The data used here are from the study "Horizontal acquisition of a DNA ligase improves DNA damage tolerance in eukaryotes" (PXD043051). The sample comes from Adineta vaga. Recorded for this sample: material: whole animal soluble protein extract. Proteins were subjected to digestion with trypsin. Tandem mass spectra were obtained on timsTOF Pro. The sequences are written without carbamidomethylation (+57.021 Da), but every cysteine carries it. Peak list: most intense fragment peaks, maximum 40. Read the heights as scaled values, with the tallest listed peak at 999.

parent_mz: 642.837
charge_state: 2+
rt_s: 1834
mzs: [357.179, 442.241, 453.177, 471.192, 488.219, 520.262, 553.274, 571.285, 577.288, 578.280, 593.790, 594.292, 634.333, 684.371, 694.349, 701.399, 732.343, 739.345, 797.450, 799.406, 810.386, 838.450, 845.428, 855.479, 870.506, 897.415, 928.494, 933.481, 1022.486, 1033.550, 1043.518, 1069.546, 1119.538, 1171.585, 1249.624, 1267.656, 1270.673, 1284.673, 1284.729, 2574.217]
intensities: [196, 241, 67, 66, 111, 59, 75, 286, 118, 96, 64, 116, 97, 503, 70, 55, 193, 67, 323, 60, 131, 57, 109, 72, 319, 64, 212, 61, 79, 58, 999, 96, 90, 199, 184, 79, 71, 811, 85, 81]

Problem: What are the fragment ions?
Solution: y4 442.241, y5 +E 571.285, y6 +I 684.371, y7 +L 797.450, y8 +M 928.494, y9 +D 1043.518, y10 +Q 1171.585, b3 +LQD 357.179, b4 +M 488.219, y5-H2O 553.274, y10-H2O^2 577.288, b4-NH3 471.192, p 1284.673

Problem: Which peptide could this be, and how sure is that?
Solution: LQDMLIEHASK - 99%

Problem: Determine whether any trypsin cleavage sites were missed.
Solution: There are none.

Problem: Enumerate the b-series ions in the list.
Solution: b3 and b4.

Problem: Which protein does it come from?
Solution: Choline O-acetyltransferase (EDS130_LOCUS4821, A0A813SS02, Adineta ricciae), residues 86 to 96 (shared; other genes: 1).

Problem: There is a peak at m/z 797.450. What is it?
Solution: m/z 797.450 is labelled y7, which refers to the last 7 residues (LIEHASK), charge 1+.